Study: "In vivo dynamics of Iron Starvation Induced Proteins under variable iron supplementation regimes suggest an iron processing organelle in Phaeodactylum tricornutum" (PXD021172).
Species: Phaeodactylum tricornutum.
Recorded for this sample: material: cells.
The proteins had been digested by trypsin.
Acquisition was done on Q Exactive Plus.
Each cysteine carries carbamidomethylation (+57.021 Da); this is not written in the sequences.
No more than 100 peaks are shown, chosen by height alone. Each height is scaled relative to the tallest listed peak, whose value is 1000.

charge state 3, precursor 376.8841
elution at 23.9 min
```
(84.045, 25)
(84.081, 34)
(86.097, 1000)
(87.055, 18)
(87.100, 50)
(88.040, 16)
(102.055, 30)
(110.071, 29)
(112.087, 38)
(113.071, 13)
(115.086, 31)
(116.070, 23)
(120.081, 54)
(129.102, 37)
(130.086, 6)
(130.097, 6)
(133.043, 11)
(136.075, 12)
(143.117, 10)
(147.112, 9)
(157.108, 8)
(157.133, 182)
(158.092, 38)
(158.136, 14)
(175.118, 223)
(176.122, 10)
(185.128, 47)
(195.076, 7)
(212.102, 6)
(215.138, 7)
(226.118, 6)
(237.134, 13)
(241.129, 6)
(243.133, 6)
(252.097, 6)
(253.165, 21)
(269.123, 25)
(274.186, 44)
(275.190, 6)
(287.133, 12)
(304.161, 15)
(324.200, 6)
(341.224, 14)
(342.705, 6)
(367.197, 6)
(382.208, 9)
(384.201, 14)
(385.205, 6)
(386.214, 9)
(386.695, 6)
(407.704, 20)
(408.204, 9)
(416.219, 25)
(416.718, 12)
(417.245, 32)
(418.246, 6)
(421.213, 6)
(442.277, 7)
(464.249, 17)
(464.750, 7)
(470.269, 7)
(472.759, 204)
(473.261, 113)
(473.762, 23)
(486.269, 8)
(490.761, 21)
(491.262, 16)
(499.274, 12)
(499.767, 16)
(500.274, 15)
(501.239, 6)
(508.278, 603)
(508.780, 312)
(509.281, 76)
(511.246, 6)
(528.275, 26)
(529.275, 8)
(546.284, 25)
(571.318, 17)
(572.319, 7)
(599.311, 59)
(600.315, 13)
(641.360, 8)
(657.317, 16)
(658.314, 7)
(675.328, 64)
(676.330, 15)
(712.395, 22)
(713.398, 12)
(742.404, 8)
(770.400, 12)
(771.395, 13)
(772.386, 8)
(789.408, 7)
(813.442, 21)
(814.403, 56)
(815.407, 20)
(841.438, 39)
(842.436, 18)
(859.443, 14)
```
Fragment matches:
  175.118 y1 +R
  304.161 y2 +E
  417.245 y3 +I
  546.284 y4 +E
  675.328 y5 +E
  416.219 y6++ +R
  472.759 y7++ +I
  508.278 y8++ +A
  185.128 b2 +IA
  712.395 b6
  157.108 y1-H2O
  158.092 y1-NH3
  287.133 y2-NH3
  528.275 y4-H2O
  657.317 y5-H2O
  814.403 y6-NH3
  407.704 y6-NH3++
  464.249 y7-NH3++
  499.274 y8-H2O++
  499.767 y8-NH3++
  157.133 a2
  215.138 int EI-CO
  243.133 int EI
  470.269 int AIRE
  84.045 imm(E-H2O)
  86.097 imm(L/I)
  102.055 imm(E)
  112.087 imm(R-NH3)
  87.100 imm(L/I) iso1
  158.136 a2 iso1
  176.122 y1 iso1
  408.204 y6-NH3++ iso1
  416.718 y6++ iso1
  418.246 y3 iso1
  464.750 y7-NH3++ iso1
  473.261 y7++ iso1
  473.762 y7++ iso2
  500.274 y8-NH3++ iso1
  508.780 y8++ iso1
  509.281 y8++ iso2
  529.275 y4-H2O iso1
  676.330 y5 iso1
  713.398 b6 iso1
  815.407 y6-NH3 iso1
Putative IDs:
- IAIREEIER (99%)
PTMs: none
Precursor error: +0.5 ppm
Order taken from the database: none